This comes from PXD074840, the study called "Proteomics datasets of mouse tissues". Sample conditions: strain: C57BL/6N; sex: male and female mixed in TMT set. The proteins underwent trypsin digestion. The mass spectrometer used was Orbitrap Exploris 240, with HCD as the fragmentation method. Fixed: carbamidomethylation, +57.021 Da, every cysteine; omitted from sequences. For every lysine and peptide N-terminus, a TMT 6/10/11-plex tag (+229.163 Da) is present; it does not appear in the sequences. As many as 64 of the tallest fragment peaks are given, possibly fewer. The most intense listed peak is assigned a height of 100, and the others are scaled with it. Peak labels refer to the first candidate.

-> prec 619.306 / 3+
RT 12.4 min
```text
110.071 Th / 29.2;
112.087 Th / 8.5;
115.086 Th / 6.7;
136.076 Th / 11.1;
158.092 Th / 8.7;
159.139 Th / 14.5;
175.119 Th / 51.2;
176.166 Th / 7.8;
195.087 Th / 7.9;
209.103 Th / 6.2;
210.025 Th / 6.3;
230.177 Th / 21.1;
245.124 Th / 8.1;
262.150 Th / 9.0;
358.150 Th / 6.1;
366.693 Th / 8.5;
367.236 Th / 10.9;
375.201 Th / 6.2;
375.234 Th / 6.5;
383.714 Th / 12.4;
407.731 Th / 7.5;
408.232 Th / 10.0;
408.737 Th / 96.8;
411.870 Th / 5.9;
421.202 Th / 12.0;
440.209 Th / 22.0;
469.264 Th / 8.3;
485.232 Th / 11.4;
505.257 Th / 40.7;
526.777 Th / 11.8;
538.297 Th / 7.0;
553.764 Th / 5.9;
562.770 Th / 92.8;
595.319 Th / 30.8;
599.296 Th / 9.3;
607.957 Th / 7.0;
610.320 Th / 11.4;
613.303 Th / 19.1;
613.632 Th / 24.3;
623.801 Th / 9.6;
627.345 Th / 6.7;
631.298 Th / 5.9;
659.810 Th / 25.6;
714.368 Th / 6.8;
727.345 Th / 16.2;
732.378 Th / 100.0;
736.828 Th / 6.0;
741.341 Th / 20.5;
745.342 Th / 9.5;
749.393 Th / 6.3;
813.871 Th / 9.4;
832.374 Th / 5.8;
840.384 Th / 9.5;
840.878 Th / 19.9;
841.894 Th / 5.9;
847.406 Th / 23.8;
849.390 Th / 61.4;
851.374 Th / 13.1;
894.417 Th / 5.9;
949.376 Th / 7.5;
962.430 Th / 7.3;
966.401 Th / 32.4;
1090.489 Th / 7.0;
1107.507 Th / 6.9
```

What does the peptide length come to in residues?
It has 13 residues.

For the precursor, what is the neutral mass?
Neutral mass = 3 × (m/z − 1.00728) = 1854.896 Da.

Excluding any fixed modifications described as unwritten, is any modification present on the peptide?
No modifications to list.

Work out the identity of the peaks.
y6 732.378
b7++ 562.770
y1 175.119
b6++ 505.257
y5 595.319
imm(H) 110.071
b9++ 659.810
precursor-NH3+++ 613.632
y7 847.406
b10++ 741.341
precursor-H2O+++ 613.303
b4++ 383.714
b3 610.320
imm(Y) 136.076
y10++ 623.801
y12++ 745.342
y2 262.150
y1-NH3 158.092
imm(R-NH3) 112.087
y6++ 366.693
y2-NH3 245.124
internal HG 195.087
y8 962.430
y9 1090.489
y4 538.297
b7-NH3 1107.507
y6-H2O 714.368
y3 375.234
b4-NH3 749.393
b4-NH3++ 375.201
internal HGY 358.150
y12-NH3++ 736.828
b7-H2O++ 553.764
b8++ 631.298

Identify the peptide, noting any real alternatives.
HNERQDDHGYISR
Reliability: 0.99

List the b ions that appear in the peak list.
b3, b4, b6, b7, b8, b9 and b10.

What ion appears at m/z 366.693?
mz=366.693; ion=y6++; description=the last 6 residues (HGYISR), charge 2+